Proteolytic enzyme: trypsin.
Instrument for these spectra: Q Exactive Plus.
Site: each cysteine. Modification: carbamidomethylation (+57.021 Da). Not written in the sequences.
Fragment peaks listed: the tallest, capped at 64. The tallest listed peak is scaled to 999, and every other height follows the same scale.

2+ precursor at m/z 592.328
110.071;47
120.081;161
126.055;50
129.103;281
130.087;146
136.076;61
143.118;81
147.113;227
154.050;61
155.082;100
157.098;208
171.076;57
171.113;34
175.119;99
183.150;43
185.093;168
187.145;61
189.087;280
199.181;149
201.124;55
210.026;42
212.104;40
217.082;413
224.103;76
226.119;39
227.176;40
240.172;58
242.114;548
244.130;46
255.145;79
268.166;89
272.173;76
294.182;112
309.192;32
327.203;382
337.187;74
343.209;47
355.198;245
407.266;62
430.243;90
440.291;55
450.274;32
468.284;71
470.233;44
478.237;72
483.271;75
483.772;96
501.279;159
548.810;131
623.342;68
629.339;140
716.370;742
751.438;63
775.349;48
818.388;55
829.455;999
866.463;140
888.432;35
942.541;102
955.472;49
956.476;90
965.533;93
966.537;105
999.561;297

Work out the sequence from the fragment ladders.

The precursor is at m/z 592.328, its charge is 2+, and its neutral mass is 1182.641 Da.

y ladder, starting at 19.018 for water plus a proton, read from the C-terminus:
y1 175.119: +156.101 = R
y2 272.173: +97.054 = P
y3 343.209: +71.036 = A
y4 430.243: +87.034 = S
y5 501.279: +71.036 = A
y6 629.339: +128.060 = Q
y7 716.370: +87.031 = S
y8 829.455: +113.085 = L/I
y9 942.541: +113.086 = L/I
y10 999.561: +57.020 = G
What remains between the final y ion and the whole peptide (MH+)? 184.09 = tentatively P + S, order unknown

Here is the b series, read from the N-terminus and starting from a proton (1.007):
b2 185.093: +184.086 = tentatively P + S, order unknown
b3 242.114: +57.021 = G
b4 355.198: +113.084 = L/I
b5 468.284: +113.086 = L/I

These steps get as far as (184.086 Da)GLLSQASAPR, leaving the gaps open. Read L as L or I.

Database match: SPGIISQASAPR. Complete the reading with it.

SP accounts for the 184.086 gap (calc. 184.085).
Its calculated mass is 1182.636 Da, and the precursor gives 1182.641.

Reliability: 0.99
Fragment annotation:
* 143.118 = internal-GI-28
* 155.082 = internal-PG
* 157.098 = a2
* 171.113 = internal-GI
* 175.119 = y1
* 185.093 = b2
* 199.181 = internal-II-28
* 201.124 = internal-IS
* 224.103 = b3-18
* 227.176 = internal-II
* 242.114 = b3
* 255.145 = y2-17
* 268.166 = internal-PGI
* 272.173 = y2
* 327.203 = a4
* 337.187 = b4-18
* 343.209 = y3
* 355.198 = b4
* 430.243 = y4
* 440.291 = a5
* 450.274 = b5-18
* 468.284 = b5
* 483.271 = y5-18
* 501.279 = y5
* 548.810 = y11^2
* 629.339 = y6
* 716.370 = y7
* 829.455 = y8
* 942.541 = y9
* 999.561 = y10